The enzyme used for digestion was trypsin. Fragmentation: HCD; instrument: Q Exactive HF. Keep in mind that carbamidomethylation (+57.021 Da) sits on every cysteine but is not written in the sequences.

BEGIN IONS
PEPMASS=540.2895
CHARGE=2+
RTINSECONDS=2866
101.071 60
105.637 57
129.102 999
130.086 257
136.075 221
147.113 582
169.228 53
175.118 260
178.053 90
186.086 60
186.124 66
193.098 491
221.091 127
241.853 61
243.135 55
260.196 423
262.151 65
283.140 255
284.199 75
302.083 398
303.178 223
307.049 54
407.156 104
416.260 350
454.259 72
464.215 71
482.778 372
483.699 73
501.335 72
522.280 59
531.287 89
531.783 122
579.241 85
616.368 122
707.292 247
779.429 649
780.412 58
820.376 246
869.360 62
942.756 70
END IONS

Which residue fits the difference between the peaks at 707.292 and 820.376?
It works out to 113.084, which fits leucine or isoleucine (L/I) (residue mass 113.084).

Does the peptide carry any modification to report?
Yes, this peptide carries deamidation on N1.

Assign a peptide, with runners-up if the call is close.
N(+0.98)GKYDQIIK
Estimated confidence: confident

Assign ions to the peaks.
imm Q (101.07) | y1-H2O (129.10) | y1-NH3 (130.09) | imm Y (136.08) | y1 (147.11) | internal-GK (186.12) | y2 (260.20) | b3-H2O (283.14) | internal-YDQ (407.16) | y7++ (454.26) | b4 (464.22) | y8++ (482.78) | y4 (501.34) | p-H2O++ (531.29) | p-NH3++ (531.78) | b5 (579.24) | y5 (616.37) | b6 (707.29) | y6 (779.43) | b7 (820.38)

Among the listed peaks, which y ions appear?
y1, y2, y4, y5, y6, y7 and y8.

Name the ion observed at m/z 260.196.
Ion: y2. m/z: 260.196. Corresponds to the last 2 residues (IK), charge 1+.